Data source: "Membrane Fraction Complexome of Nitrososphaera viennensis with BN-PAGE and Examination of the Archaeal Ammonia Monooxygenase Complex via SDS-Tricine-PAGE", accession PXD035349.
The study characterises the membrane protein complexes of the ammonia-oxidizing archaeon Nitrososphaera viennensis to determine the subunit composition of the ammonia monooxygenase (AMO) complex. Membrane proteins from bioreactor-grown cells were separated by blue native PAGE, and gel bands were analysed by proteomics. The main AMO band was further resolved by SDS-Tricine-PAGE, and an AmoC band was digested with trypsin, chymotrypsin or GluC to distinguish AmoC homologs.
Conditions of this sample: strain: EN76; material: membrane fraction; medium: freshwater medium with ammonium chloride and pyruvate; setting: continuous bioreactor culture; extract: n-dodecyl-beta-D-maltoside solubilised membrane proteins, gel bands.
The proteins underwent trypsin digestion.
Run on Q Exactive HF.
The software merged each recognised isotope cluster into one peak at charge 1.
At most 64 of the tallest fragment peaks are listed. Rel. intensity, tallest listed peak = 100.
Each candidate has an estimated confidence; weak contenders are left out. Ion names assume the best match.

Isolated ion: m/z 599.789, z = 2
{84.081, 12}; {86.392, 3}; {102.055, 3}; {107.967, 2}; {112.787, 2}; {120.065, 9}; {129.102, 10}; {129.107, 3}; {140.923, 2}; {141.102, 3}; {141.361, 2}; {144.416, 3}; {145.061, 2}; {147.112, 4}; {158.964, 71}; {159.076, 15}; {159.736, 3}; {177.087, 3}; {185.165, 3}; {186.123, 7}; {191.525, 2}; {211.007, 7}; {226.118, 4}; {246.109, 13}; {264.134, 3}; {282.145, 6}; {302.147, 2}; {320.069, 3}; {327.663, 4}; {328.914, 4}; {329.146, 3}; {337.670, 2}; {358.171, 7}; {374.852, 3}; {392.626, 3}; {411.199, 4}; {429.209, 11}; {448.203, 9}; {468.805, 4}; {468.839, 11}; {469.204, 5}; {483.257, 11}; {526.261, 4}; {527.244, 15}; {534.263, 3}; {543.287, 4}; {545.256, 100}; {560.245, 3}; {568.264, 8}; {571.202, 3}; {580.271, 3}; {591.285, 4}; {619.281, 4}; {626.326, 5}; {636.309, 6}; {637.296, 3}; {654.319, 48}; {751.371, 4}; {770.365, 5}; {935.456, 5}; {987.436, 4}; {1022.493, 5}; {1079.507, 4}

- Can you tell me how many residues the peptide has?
  Number of residues: 13.

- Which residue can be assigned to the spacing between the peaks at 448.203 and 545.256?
  Peak-to-peak difference 97.053; matches proline (P), residue mass 97.053.

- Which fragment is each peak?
  120.07	y1 +T
177.09	y2 +G
448.20	y5 +PSS
545.26	y6 +P
770.37	y8 +PQ
186.12	b2 +GK
358.17	b4 +GD
429.21	b5 +A
526.26	b6 +P
654.32	b7 +Q
327.66	b7^2+
751.37	b8 +P
935.46	b10 +PS
1022.49	b11 +S
1079.51	b12 +G
102.06	y1-H2O
159.08	y2-H2O
246.11	y3-H2O
527.24	y6-H2O
226.12	b3-NH3
411.20	b5-H2O
636.31	b7-H2O
637.30	b7-NH3
626.33	a7
145.06	int. SG
264.13	int. PPS-H2O
282.15	int. PPS
329.15	int. PSSG
84.08	K-NH3 immonium

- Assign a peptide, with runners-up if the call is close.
  * GKGDAPQPPSSGT, 99%

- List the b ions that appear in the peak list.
  b2, b4, b5, b6, b7, b8, b10, b11 and b12.

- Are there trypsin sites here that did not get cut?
  1, C-terminal to K2.

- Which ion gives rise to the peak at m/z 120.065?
  The ion at m/z 120.065 is y1, corresponding to the last residue (T), charge 1+.

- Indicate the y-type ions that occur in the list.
  y1, y2, y5, y6 and y8.